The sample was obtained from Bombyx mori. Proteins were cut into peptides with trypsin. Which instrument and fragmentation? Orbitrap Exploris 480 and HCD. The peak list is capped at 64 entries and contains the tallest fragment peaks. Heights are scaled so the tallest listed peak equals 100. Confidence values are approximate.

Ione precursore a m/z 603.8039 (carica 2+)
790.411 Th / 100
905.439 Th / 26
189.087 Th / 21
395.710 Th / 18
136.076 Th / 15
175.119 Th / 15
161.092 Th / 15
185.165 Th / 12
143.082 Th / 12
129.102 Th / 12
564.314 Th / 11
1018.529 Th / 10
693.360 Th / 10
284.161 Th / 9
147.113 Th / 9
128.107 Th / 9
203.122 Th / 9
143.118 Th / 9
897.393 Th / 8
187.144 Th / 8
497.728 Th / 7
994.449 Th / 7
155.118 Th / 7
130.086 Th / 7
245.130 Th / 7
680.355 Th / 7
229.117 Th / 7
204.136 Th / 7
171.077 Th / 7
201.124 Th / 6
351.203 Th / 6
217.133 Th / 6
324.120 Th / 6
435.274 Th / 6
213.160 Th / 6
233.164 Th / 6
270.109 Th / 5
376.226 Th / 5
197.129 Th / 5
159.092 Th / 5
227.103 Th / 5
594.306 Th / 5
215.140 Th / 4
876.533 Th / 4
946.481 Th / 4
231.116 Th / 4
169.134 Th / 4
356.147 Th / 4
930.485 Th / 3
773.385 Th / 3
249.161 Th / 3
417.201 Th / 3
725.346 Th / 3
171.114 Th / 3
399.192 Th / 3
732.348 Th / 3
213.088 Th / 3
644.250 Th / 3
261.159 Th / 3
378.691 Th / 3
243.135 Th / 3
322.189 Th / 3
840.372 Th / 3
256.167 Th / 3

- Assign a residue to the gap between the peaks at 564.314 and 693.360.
  The difference is 129.046, which corresponds to glutamate (E), residue mass 129.043.

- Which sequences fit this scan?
  - STIDPEELFR, confident, 99%

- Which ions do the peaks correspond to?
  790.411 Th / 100 [y6]
905.439 Th / 26 [y7]
189.087 Th / 21 [b2]
395.710 Th / 18 [y6^2+]
136.076 Th / 15 [?]
175.119 Th / 15 [y1]
161.092 Th / 15 [a2]
185.165 Th / 12 [?]
143.082 Th / 12 [?]
129.102 Th / 12 [?]
564.314 Th / 11 [y4]
1018.529 Th / 10 [y8]
693.360 Th / 10 [y5]
284.161 Th / 9 [b3-H2O]
147.113 Th / 9 [?]
128.107 Th / 9 [?]
203.122 Th / 9 [?]
143.118 Th / 9 [?]
897.393 Th / 8 [?]
187.144 Th / 8 [internal TI-CO]
497.728 Th / 7 [?]
994.449 Th / 7 [?]
155.118 Th / 7 [?]
130.086 Th / 7 [?]
245.130 Th / 7 [?]
680.355 Th / 7 [?]
229.117 Th / 7 [internal ID]
204.136 Th / 7 [?]
171.077 Th / 7 [b2-H2O]
201.124 Th / 6 [internal ID-CO]
351.203 Th / 6 [?]
217.133 Th / 6 [?]
324.120 Th / 6 [?]
435.274 Th / 6 [y3]
213.160 Th / 6 [?]
233.164 Th / 6 [internal LF-CO]
270.109 Th / 5 [?]
376.226 Th / 5 [?]
197.129 Th / 5 [internal TI-H2O]
159.092 Th / 5 [?]
227.103 Th / 5 [internal PE]
594.306 Th / 5 [?]
215.140 Th / 4 [internal TI]
876.533 Th / 4 [?]
946.481 Th / 4 [?]
231.116 Th / 4 [?]
169.134 Th / 4 [?]
356.147 Th / 4 [internal PEE]
930.485 Th / 3 [?]
773.385 Th / 3 [y6-NH3]
249.161 Th / 3 [?]
417.201 Th / 3 [b4]
725.346 Th / 3 [?]
171.114 Th / 3 [?]
399.192 Th / 3 [b4-H2O]
732.348 Th / 3 [?]
213.088 Th / 3 [internal DP]
644.250 Th / 3 [?]
261.159 Th / 3 [internal LF]
378.691 Th / 3 [?]
243.135 Th / 3 [internal EL]
322.189 Th / 3 [y2]
840.372 Th / 3 [?]
256.167 Th / 3 [?]